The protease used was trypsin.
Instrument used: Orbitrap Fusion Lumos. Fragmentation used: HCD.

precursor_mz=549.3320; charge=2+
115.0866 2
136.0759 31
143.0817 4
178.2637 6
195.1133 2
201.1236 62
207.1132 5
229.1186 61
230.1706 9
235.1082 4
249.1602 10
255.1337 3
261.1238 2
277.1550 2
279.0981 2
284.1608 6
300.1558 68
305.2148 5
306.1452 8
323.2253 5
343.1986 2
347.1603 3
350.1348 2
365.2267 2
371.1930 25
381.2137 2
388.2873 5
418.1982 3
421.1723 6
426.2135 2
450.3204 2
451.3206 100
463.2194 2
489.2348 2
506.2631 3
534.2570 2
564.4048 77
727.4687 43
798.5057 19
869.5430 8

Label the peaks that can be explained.
451.3206 (y1); 564.4048 (y2); 300.1558 (b3); 201.1236 (a2); 229.1186 (b2); 727.4687 (y3); 136.0759 (Imm-Y); 371.1930 (b4); 798.5057 (y4); 249.1602 (int YI-CO); 869.5430 (y5); 306.1452 (int AAY); 207.1132 (int AY-CO); 305.2148 (tag ion); 235.1082 (int AY); 143.0817 (int AA); 506.2631 (a5); 343.1986 (a4); 534.2570 (b5); 115.0866 (int AA-CO); 277.1550 (int YI)

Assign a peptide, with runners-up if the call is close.
DIAAYIK[TMTpro]
How sure: high
Alternatives: none close

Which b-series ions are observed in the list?
b2, b3, b4 and b5.

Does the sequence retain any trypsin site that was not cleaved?
No missed cleavages.

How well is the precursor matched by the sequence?
Calculated m/z: 549.3299; error: +3.8 ppm.